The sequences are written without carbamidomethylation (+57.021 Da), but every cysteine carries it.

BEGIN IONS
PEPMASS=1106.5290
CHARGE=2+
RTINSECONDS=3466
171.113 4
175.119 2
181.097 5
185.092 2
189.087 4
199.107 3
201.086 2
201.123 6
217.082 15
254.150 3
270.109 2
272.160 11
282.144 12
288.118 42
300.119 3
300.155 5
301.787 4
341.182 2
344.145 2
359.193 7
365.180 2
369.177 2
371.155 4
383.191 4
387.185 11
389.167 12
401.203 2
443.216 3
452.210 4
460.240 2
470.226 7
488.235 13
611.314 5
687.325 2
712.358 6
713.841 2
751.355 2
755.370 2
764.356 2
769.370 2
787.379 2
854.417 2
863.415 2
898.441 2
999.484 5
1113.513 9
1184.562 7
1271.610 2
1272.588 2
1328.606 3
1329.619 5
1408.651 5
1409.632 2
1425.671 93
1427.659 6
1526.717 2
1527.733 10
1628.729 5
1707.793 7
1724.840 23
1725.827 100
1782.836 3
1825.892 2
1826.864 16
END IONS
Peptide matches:
#1 SEAVTPTTPGSANTWTSFTTR: secure
Modifications: none
Elemental formula: C95H146N26O35
Theoretical neutral mass: 2211.0444 Da
Share of listed intensity explained: 63%
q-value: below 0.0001
Protein's organism: Sordaria macrospora
Observed mass: 2211.043 Da
Annotation: 171.113 (int AV) | 175.119 (y1) | 181.097 (int TP-H2O) | 189.087 (a2) | 199.107 (int TP) | 201.086 (int EA) | 201.123 (int VT) | 217.082 (b2) | 254.150 (int AVT-H2O) | 270.109 (b3-H2O) | 272.160 (int AVT) | 282.144 (int EAV-H2O) | 288.118 (b3) | 300.155 (int EAV) | 359.193 (a4) | 369.177 (b4-H2O) | 387.185 (b4) | 401.203 (int EAVT) | 460.240 (a5) | 470.226 (b5-H2O) | 488.235 (b5) | 611.314 (y5) | 712.358 (y6) | 769.370 (b8-H2O) | 787.379 (b8) | 898.441 (y7) | 999.484 (y8) | 1113.513 (y9) | 1184.562 (y10) | 1271.610 (y11) | 1328.606 (y12) | 1329.619 (y12 M+1) | 1408.651 (y13-NH3) | 1425.671 (y13) | 1526.717 (y14) | 1707.793 (y16-NH3) | 1724.840 (y16) | 1825.892 (y17)

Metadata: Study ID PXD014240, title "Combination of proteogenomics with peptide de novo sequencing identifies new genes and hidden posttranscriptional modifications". Taxonomy: Sordaria macrospora. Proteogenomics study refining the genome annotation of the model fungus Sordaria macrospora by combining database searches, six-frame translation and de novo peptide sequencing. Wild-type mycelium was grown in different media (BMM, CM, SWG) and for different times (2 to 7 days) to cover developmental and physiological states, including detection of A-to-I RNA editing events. Sample details: strain: R19027 (wild type); genotype: wild type; genome: PRJNA391581; material: mycelium; time: 7 days; medium: BMM liquid medium; method: trypsin digestion, pH 8. Proteins were digested with trypsin.